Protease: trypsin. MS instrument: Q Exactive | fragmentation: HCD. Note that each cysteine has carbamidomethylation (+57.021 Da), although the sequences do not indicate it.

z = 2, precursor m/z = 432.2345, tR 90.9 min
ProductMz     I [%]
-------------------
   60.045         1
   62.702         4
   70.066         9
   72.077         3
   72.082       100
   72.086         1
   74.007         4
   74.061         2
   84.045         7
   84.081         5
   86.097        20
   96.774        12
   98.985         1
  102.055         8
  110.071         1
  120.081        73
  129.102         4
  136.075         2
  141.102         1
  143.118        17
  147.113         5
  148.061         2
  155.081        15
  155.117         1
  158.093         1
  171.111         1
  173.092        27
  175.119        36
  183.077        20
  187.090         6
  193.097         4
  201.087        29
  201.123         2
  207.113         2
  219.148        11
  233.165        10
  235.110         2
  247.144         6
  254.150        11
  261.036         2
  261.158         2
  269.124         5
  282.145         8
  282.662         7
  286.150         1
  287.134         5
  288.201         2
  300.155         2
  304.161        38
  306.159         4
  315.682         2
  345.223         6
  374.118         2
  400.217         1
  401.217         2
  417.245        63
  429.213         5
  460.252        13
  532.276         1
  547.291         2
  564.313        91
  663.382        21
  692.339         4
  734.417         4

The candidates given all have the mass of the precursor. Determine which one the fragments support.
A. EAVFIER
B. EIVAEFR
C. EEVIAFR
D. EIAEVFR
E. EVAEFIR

A fits best.

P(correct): 99%
Peak annotations: 72.082 [imm(V)]; 84.045 [imm(E-H2O)]; 86.097 [imm(L/I)]; 102.055 [a1]; 120.081 [imm(F)]; 143.118 [int. AV-CO]; 158.093 [y1-NH3]; 171.111 [int. AV]; 173.092 [a2]; 175.119 [y1]; 183.077 [b2-H2O]; 201.087 [b2]; 219.148 [int. VF-CO]; 233.165 [int. FI-CO]; 247.144 [int. VF]; 261.158 [int. FI]; 282.145 [b3-H2O]; 282.662 [y4^2+]; 286.150 [y2-H2O]; 287.134 [y2-NH3]; 300.155 [b3]; 304.161 [y2]; 400.217 [y3-NH3]; 417.245 [y3]; 429.213 [b4-H2O]; 547.291 [y4-NH3]; 564.313 [y4]; 663.382 [y5]; 734.417 [y6]